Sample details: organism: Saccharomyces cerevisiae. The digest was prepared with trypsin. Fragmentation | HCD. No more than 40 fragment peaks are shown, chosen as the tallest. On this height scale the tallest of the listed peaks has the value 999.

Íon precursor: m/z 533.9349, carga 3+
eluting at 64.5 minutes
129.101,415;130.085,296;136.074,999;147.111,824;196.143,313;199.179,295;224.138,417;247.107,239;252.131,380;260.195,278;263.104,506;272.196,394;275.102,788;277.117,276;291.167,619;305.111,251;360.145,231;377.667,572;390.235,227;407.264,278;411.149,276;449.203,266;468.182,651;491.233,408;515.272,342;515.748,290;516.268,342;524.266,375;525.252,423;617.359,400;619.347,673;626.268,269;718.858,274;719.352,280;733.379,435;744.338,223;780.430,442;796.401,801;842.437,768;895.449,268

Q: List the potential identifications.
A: YSHTHQLNPDFIK 99%

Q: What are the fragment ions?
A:
- 129.101: y1-H2O
- 130.085: y1-NH3
- 136.074: Y immonium
- 147.111: y1
- 260.195: y2
- 377.667: b6++
- 390.235: y3-NH3
- 407.264: y3
- 491.233: b8++
- 619.347: y5
- 626.268: b5
- 718.858: y12++
- 733.379: y6

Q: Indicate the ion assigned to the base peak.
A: m/z 136.074: Y immonium, the immonium ion of tyrosine.

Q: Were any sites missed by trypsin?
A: Missed sites: 0.

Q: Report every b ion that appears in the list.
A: b5, b6 and b8.